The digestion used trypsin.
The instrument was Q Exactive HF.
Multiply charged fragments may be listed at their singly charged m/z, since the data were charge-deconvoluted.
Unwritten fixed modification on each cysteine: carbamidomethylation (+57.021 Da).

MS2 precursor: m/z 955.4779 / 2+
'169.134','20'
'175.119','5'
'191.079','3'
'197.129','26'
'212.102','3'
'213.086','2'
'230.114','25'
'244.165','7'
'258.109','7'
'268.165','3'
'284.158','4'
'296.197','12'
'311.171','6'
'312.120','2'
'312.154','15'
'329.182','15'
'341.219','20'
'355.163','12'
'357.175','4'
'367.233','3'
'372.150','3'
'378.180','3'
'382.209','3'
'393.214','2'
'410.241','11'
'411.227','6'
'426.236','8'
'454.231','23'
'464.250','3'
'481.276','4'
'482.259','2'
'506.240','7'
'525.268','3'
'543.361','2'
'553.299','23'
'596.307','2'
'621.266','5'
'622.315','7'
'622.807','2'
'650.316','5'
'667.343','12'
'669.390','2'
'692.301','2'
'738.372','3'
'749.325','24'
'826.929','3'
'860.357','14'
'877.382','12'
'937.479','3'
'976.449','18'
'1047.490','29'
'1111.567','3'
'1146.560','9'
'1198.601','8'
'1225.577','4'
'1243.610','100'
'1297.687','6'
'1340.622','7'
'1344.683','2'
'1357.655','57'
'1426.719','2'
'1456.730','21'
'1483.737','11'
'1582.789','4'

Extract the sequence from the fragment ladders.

From precursor m/z 955.4779 and charge 2+, the neutral mass comes to 1908.941 Da.

y series, read from the C-terminus, beginning at water plus a proton (19.018):
y(n) 378.180: +359.162 = residues not identified by this step
y(n) 506.240: +128.060 = Q
y(n) 621.266: +115.026 = D
y(n) 692.301: +71.035 = A
y(n) 749.325: +57.024 = G
y(n) 877.382: +128.057 = Q
y(n) 976.449: +99.067 = V
y(n) 1047.490: +71.041 = A
y(n) 1146.560: +99.070 = V
y(n) 1243.610: +97.050 = P
y(n) 1357.655: +114.045 = N
y(n) 1456.730: +99.075 = V
What remains between the final y ion and the whole peptide (MH+)? 453.22 = residues not identified by this step

b ladder, read from the N-terminal end, beginning with a proton (1.007):
b(n) 258.109: +257.102 = perhaps A + W, or C(+57.02) + P, or E + Q (order unknown)
b(n) 355.163: +97.054 = P
b(n) 454.231: +99.068 = V
b(n) 553.299: +99.068 = V
b(n) 667.343: +114.044 = N

Together the steps give (257.102 Da)PVVNPVAVQGADQ(359.162 Da), with each open stretch written as its mass.

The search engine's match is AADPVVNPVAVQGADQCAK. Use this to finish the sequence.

257.102: AAD, 257.101 by calculation
359.162: C[+57.0215]AK, 359.163 by calculation
Its calculated mass is 1908.936 Da, and the precursor gives 1908.941.

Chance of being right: 0.99
Assignments:
ion	m/z
y3	378.180
y4	506.240
y5	621.266
y6	692.301
y7	749.325
y8	877.382
y9	976.449
y10	1047.490
y11	1146.560
y12	1243.610
y12(2+)	622.315
y13	1357.655
y14	1456.730
y16(2+)	826.929
b3	258.109
b4	355.163
b5	454.231
b6	553.299
b7	667.343
y8-17	860.357
y13-17	1340.622
b7-17	650.316
a3	230.114
a5	426.236
int. PV-28	169.134
int. PV	197.129
int. NP	212.102
int. DP	213.086
int. PVA	268.165
int. PVV	296.197
int. VNP	311.171
int. DPV	312.154
int. PVAV	367.233
int. QGAD	372.150
int. NPVA	382.209
int. PVVN	410.241
int. DPVV	411.227